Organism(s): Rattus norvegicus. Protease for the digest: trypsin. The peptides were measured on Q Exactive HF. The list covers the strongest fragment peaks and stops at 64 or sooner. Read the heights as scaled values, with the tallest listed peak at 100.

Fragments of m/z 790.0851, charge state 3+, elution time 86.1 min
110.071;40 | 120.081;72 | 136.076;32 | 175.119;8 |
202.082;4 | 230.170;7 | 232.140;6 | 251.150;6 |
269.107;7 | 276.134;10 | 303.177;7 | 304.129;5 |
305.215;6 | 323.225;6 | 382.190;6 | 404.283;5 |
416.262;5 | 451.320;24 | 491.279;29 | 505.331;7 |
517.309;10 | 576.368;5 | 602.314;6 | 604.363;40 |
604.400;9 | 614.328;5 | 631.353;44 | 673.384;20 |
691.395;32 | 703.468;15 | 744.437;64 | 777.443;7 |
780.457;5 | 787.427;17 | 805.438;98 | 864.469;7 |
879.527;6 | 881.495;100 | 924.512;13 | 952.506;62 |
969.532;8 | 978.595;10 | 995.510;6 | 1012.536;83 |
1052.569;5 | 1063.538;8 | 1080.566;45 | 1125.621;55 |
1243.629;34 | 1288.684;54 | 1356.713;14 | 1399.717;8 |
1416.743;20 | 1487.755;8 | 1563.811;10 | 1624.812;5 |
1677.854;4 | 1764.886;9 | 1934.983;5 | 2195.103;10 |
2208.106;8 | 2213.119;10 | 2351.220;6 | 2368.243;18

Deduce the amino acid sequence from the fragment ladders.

For the precursor at m/z 790.0851 in charge state 3+, the neutral mass is 2367.233 Da.

y ions in order from the C-terminus, measured from water plus a proton (19.018):
y1 175.119: +156.101 = R
y2 232.140: +57.021 = G
y3 303.177: +71.037 = A
y4 416.262: +113.085 = L/I
y5 517.309: +101.047 = T
y6 631.353: +114.044 = N
y7 744.437: +113.084 = L/I
y8 881.495: +137.058 = H
y9 1012.536: +131.041 = M
y10 1125.621: +113.085 = L/I
y11 1288.684: +163.063 = Y
y12 1416.743: +128.059 = Q
y13 1563.811: +147.068 = F
y14 1677.854: +114.043 = N
y15 1764.886: +87.032 = S
Last y -> MH+ (whole peptide): 603.35 = maybe L/I + W, after taking off the terminal +304.21; order not shown

b series, N-terminal end first, starting from the mass of a proton (1.007):
b? 491.279: +490.272 = maybe W, or A + D, or E + G, after taking off the terminal +304.21; order not shown
b? 604.363: +113.084 = L/I
b? 691.395: +87.032 = S
b? 805.438: +114.043 = N
b? 952.506: +147.068 = F
b? 1080.566: +128.060 = Q
b? 1243.629: +163.063 = Y
b? 1356.713: +113.084 = L/I
b? 1487.755: +131.042 = M
b? 1624.812: +137.057 = H

Putting the steps together: <gap 490.272>LSNFQYLMHLNTLAGR. This is not a full sequence. Any L could be I.

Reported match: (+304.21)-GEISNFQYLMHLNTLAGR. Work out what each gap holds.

- (+304.21)-GE: calculated 490.271, observed 490.272
Calculated mass 2367.233 Da; observed 2367.233 Da.

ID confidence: almost certain
Fragment assignments:
175.119  y(1)
232.140  y(2)
303.177  y(3)
416.262  y(4)
517.309  y(5)
631.353  y(6)
744.437  y(7)
881.495  y(8)
1012.536  y(9)
1125.621  y(10)
1288.684  y(11)
1416.743  y(12)
1563.811  y(13)
1677.854  y(14)
1764.886  y(15)
491.279  b(2)
604.363  b(3)
691.395  b(4)
805.438  b(5)
952.506  b(6)
1080.566  b(7)
1243.629  b(8)
1356.713  b(9)
1487.755  b(10)
1624.812  b(11)
614.328  y(6)-NH3
864.469  y(8)-NH3
995.510  y(9)-NH3
1399.717  y(12)-NH3
673.384  b(4)-H2O
787.427  b(5)-H2O
1063.538  b(7)-NH3
1934.983  b(14)-H2O
576.368  a(3)
777.443  a(5)
924.512  a(6)
1052.569  a(7)
2368.243  p
202.082  int. SN
251.150  int. HL
269.107  int. MH
276.134  int. FQ
382.190  int. LMH
110.071  immonium H
120.081  immonium F
136.076  immonium Y
305.215  whole tag